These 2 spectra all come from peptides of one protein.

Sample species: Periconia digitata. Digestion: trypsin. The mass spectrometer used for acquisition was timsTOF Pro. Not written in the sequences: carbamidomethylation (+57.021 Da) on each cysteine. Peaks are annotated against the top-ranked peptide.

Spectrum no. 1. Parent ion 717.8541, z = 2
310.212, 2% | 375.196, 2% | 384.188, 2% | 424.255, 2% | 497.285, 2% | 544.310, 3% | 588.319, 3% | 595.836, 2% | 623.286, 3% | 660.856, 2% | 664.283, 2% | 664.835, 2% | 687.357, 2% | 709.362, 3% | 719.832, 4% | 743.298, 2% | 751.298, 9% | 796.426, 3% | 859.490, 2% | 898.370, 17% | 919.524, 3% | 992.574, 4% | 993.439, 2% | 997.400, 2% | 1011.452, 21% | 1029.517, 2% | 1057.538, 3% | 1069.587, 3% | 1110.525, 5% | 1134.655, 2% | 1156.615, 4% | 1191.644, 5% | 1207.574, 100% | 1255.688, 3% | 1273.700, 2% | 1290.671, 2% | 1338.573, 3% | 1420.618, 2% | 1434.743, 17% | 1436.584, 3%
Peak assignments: 375.196 [y_3] | 751.298 [y_6] | 898.370 [y_7] | 1011.452 [y_8] | 1110.525 [y_9] | 1207.574 [y_10] | 424.255 [b_4] | 993.439 [y_8-H2O] | 310.212 [LPV internal] | 544.310 [PVIFS internal]
Best hit: NLPVIFSCENNK
Estimated confidence: 0.99

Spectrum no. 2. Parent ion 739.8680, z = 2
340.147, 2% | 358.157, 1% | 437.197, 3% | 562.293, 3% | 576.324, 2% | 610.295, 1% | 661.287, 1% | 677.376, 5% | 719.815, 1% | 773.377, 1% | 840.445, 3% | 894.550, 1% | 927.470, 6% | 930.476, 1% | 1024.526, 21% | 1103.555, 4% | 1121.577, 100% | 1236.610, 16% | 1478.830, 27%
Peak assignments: 576.324 [y_5] | 677.376 [y_6] | 840.445 [y_7] | 927.470 [y_8] | 1024.526 [y_9] | 1121.577 [y_10] | 1236.610 [y_11] | 358.157 [b_3] | 1103.555 [y_10-H2O] | 610.295 [y_11-NH3²⁺] | 340.147 [b_3-H2O] | 437.197 [b_4-H2O]
Best hit: ELDPPSYTLNTTK
Estimated confidence: 0.99

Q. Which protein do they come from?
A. Pyruvate dehydrogenase E1 component subunit alpha (PDIGIT_LOCUS7555, A0A9W4UF00).

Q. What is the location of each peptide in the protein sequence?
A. ELDPPSYTLNTTK (59-71), NLPVIFSCENNK (228-239).

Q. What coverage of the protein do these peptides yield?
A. Sequence coverage: 25/419 residues, 6%.